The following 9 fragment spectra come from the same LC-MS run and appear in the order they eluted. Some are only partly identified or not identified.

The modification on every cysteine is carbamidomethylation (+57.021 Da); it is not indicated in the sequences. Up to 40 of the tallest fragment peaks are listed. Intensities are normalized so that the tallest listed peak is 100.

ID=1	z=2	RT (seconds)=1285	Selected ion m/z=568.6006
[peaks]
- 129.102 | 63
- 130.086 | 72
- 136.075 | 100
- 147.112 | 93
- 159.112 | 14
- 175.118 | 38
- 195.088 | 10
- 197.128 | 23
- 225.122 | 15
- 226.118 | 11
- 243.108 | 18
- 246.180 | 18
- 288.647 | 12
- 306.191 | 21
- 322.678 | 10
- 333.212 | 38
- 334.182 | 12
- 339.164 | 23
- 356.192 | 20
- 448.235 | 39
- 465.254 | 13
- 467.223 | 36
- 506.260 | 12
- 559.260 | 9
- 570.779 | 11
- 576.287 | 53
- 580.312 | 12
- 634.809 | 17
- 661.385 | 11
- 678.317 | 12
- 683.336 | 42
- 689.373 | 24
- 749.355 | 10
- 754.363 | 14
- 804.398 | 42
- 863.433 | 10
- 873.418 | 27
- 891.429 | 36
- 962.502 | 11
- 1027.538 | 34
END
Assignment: none found

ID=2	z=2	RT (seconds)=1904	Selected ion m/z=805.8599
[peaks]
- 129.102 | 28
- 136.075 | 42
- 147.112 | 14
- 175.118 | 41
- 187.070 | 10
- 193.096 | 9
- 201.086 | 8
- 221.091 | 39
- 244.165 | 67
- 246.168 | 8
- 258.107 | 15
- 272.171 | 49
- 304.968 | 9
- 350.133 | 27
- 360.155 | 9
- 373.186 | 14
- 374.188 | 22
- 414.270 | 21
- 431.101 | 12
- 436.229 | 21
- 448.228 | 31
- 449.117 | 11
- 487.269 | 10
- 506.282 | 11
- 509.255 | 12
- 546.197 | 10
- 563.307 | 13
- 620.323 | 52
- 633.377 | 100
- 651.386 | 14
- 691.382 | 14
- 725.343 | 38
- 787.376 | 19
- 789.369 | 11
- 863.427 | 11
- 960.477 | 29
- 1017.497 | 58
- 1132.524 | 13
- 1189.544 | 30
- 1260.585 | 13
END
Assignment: no reliable match

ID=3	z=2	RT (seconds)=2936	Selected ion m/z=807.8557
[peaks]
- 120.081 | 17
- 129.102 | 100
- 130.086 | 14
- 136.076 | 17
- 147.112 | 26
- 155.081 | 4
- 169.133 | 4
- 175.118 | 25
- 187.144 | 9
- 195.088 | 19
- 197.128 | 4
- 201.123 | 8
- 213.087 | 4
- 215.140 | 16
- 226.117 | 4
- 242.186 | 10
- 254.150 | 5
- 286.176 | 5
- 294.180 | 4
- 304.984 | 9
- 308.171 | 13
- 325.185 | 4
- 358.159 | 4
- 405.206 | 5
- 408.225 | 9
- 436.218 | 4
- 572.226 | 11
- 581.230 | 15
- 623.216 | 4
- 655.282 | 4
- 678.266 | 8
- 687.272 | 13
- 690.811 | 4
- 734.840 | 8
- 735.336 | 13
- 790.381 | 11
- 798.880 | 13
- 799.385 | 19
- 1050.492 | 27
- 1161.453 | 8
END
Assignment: unidentified

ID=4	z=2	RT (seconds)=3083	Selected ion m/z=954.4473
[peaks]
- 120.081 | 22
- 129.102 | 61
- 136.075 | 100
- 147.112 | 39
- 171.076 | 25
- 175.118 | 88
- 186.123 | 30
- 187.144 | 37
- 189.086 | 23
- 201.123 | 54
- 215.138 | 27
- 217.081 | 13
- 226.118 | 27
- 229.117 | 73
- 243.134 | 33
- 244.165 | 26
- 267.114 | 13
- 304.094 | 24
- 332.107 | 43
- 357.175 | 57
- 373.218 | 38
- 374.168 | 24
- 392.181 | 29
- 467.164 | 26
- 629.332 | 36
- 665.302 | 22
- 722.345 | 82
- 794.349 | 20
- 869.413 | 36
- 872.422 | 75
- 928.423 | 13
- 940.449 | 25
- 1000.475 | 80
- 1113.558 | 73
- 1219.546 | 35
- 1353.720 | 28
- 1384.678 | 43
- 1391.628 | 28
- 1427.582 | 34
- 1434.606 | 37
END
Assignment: unknown

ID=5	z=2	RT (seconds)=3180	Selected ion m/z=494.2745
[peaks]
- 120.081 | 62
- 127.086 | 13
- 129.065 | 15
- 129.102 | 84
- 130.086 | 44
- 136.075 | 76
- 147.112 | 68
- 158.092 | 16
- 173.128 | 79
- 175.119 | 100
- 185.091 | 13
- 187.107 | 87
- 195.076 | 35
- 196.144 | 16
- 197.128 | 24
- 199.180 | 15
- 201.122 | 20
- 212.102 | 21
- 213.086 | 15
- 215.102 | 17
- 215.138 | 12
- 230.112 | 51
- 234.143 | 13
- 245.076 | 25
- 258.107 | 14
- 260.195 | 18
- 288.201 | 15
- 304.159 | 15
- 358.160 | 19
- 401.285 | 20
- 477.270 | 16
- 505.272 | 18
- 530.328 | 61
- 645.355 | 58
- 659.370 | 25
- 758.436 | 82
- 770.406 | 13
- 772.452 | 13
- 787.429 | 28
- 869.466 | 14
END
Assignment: TQIDELLR
P(correct): 0.90
Share of listed intensity explained: 35%
Explained peaks:
175.119  y1
288.201  y2
401.285  y3
530.328  y4
645.355  y5
758.436  y6
230.112  b2
158.092  y1-17
869.466  y7-17
212.102  b2-18
213.086  b2-17
358.160  internal IDE

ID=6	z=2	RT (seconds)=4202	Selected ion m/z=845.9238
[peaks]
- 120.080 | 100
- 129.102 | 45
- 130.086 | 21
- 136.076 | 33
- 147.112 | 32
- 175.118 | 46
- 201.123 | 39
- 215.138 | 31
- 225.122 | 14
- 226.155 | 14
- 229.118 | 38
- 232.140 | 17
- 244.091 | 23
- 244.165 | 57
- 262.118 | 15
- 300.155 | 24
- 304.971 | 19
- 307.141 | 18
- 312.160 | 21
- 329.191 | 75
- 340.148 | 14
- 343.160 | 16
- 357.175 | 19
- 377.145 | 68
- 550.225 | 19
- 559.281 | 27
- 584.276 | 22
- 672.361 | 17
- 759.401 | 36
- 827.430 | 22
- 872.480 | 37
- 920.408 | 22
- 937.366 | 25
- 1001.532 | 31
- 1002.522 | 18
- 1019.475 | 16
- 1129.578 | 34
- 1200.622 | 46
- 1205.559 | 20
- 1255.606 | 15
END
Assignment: no peptide assigned

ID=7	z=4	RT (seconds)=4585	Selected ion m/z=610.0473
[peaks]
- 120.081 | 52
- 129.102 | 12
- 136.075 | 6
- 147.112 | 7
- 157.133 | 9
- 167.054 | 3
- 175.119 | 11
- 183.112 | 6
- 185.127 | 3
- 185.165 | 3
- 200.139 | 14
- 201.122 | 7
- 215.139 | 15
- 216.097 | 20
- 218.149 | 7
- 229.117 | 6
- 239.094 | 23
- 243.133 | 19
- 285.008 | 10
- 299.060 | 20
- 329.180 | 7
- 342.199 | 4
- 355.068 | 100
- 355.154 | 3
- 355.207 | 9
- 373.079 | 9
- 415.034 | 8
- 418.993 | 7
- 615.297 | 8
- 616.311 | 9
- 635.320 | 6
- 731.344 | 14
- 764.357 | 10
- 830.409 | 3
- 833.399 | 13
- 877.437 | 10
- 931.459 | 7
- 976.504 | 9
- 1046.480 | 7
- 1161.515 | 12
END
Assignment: unassigned

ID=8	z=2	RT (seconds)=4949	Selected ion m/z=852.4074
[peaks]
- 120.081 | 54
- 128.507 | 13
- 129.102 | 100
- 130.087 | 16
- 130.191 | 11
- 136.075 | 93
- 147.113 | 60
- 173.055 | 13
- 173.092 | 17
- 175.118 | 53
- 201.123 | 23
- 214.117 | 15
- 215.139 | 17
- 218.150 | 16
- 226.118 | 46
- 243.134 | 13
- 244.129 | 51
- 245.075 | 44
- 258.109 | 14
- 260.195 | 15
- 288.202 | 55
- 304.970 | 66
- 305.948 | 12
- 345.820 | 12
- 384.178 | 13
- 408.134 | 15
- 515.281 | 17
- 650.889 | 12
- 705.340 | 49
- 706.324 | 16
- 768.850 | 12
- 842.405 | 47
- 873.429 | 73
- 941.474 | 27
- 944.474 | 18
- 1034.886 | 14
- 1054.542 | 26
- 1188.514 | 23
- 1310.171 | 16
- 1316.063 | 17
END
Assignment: EDYELLVYEFDLR
P(correct): 0.90
Share of listed intensity explained: 34%
Taxon: Mus musculus
Explained peaks:
175.118  y1
288.202  y2
842.405  y6
941.474  y7
1054.542  y8
245.075  b2
408.134  b3
120.081  imm. F
136.075  imm. Y

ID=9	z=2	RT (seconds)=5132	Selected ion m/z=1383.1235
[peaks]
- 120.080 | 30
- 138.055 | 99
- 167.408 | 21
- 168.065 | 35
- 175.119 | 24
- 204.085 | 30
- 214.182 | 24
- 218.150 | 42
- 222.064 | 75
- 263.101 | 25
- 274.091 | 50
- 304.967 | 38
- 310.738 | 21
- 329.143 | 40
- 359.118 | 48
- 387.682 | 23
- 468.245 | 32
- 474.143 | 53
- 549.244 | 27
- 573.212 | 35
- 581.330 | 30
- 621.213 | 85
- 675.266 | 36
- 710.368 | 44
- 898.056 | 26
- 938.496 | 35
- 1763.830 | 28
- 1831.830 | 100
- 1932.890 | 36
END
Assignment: unknown

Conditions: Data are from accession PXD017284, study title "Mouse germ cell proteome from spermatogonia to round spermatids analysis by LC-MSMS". The sample comes from Mus musculus. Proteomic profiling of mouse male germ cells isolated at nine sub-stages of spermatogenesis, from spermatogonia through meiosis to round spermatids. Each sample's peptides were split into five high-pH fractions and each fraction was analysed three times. Sample details: material: male germ cells; fraction: fraction 1. The protease used was trypsin. Setup: Q Exactive HF, HCD.